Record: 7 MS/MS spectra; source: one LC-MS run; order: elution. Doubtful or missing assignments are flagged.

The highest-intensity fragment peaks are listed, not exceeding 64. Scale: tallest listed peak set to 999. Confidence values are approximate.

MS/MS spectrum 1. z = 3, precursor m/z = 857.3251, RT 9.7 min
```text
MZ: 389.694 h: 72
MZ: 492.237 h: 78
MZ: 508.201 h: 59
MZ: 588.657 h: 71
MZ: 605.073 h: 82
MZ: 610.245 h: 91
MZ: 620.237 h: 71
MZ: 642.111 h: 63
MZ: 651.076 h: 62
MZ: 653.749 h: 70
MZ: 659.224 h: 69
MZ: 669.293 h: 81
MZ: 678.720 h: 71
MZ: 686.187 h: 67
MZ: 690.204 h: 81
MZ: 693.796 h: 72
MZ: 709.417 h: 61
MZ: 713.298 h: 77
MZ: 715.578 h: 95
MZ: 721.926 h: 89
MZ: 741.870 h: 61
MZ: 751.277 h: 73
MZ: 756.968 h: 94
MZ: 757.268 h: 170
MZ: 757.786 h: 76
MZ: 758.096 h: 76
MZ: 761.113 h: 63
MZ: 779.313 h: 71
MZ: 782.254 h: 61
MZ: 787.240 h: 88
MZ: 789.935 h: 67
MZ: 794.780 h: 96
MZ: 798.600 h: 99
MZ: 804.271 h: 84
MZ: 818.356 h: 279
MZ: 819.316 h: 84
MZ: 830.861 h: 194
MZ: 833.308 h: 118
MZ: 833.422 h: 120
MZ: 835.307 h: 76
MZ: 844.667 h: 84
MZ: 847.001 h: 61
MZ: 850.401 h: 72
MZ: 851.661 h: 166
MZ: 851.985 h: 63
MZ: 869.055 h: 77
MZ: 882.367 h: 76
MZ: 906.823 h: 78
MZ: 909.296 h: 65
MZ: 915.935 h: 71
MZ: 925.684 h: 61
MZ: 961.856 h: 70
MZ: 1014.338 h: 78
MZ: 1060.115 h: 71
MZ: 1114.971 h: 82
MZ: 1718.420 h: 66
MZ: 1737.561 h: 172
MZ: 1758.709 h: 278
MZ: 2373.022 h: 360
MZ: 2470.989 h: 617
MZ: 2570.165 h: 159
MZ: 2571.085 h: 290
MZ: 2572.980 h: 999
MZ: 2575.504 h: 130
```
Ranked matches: no reliable match

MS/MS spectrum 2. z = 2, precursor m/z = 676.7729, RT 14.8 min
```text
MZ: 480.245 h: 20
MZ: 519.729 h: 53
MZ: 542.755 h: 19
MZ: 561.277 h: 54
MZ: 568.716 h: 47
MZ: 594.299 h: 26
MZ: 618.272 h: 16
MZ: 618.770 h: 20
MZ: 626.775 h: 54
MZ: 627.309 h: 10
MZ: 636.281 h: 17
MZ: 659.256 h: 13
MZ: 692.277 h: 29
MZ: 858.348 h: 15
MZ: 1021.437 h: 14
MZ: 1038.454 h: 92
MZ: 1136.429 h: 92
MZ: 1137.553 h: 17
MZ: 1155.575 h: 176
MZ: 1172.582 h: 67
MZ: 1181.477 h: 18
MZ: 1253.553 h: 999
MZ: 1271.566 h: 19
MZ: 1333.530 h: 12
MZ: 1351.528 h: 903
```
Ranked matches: no reliable match

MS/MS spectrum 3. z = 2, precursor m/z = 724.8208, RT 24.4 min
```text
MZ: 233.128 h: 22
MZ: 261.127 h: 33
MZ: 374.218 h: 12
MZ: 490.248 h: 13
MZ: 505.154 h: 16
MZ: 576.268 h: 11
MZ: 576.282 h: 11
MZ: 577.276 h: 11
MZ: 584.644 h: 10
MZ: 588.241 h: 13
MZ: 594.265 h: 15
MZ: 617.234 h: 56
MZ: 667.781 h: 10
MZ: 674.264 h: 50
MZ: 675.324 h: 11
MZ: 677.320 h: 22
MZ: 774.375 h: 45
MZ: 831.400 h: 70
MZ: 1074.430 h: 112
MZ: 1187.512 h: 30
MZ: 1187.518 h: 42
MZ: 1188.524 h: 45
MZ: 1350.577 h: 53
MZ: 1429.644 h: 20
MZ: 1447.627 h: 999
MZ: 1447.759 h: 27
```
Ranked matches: none found

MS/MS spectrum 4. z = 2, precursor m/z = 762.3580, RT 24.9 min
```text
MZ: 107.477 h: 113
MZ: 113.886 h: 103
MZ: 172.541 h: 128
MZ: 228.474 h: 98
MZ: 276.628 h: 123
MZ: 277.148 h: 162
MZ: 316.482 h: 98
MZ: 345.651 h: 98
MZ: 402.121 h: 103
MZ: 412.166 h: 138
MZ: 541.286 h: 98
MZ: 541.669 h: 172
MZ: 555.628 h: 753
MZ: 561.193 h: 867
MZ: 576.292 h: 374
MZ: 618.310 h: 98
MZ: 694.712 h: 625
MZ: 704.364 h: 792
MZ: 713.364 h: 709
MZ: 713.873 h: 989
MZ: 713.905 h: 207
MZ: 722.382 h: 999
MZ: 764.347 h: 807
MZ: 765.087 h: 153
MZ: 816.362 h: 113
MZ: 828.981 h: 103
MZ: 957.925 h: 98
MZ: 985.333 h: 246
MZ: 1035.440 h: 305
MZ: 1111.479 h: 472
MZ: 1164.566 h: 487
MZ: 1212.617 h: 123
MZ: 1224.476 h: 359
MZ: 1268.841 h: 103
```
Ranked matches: unknown

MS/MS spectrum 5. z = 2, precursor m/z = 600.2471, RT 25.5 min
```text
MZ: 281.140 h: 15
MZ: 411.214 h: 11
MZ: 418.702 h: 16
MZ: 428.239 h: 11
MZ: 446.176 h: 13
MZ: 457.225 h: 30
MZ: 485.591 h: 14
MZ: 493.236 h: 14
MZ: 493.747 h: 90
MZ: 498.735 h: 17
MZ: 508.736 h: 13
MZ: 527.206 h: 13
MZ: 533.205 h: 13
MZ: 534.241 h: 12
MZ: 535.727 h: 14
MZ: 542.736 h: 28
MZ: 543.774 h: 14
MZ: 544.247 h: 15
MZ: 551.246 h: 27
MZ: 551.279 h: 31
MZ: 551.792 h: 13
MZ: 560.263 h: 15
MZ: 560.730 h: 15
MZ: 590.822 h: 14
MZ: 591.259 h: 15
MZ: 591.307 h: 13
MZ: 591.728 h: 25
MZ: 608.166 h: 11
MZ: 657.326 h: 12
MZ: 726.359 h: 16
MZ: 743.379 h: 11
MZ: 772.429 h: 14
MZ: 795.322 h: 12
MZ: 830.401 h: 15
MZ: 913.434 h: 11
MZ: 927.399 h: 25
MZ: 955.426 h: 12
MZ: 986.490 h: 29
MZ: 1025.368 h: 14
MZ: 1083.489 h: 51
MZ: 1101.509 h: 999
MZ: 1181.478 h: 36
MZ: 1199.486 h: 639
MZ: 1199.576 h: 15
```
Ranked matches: unassigned

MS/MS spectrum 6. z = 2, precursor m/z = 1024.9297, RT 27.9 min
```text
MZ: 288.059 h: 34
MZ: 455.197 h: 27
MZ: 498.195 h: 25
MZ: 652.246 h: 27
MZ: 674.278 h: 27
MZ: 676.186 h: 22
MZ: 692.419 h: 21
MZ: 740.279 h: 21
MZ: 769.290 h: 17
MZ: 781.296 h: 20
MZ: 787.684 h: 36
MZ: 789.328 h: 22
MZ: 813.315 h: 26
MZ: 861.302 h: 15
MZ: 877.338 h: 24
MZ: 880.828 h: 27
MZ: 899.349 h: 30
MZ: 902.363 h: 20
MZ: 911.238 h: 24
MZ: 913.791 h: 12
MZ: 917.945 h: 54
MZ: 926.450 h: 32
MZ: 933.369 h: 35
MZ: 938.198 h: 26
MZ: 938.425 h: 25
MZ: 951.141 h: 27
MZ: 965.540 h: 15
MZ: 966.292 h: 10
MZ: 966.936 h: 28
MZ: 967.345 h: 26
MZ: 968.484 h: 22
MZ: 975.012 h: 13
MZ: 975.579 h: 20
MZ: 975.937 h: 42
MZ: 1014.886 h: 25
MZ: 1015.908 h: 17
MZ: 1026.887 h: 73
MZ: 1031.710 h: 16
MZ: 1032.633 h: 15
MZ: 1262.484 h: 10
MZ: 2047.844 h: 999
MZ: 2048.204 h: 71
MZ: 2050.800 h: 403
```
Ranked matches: no reliable match

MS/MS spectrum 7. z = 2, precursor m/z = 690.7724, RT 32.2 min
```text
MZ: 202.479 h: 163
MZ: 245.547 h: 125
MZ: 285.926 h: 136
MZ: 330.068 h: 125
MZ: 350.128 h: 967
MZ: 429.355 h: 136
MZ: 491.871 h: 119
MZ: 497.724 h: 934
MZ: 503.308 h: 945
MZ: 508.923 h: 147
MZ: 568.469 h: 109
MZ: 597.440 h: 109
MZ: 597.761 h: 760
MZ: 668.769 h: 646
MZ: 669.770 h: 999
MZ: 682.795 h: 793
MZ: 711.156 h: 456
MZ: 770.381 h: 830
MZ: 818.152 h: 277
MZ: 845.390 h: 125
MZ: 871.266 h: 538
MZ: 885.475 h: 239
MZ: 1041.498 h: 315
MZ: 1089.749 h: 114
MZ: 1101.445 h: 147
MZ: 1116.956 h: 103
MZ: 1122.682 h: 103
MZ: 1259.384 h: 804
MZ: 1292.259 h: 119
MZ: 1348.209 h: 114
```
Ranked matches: no reliable match

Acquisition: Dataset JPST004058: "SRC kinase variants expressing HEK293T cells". Sample: Homo sapiens. Conditions of this sample: strain: HEK293T; material: cell lysate; extract: TiO2 phosphopeptide enrichment. Enzyme: trypsin.